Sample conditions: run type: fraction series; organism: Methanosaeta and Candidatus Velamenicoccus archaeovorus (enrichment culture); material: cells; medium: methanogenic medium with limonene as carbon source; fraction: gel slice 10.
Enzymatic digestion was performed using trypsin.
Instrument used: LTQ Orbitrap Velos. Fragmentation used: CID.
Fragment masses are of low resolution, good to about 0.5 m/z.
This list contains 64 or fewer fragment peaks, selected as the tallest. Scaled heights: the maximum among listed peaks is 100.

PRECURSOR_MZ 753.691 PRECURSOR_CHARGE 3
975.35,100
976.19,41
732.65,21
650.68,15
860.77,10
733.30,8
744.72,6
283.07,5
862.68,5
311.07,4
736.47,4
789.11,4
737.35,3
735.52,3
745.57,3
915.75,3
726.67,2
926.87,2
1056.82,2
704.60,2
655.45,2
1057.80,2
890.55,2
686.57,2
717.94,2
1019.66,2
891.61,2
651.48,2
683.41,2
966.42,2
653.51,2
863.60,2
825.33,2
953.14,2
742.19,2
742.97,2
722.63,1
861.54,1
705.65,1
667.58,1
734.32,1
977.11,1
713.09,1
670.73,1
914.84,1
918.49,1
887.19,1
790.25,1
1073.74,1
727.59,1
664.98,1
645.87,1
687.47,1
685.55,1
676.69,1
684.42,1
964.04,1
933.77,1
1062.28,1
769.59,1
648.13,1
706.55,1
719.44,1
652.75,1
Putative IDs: {"M(ox)YPQFAATADKEGFPEIAEK": "90%"}
Modified residues: oxidation on M1; Theoretical neutral mass: 2258.0565 Da; Explained intensity: 49%; Bond coverage: 7 of 19; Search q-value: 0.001; Order not fixed by the main ion series: A6-E12, G13-F14, P15-K20
Peak labels:
b2 311.07
y18³⁺ 650.68
a5 655.45
y6 686.57
y6 13C 687.47
b6-H2O 736.47
y14-H2O²⁺ 744.72
y15²⁺ 789.11
y16²⁺ 862.68
y8 890.55
y17²⁺ 926.87
y18²⁺ 975.35
y19²⁺ 1056.82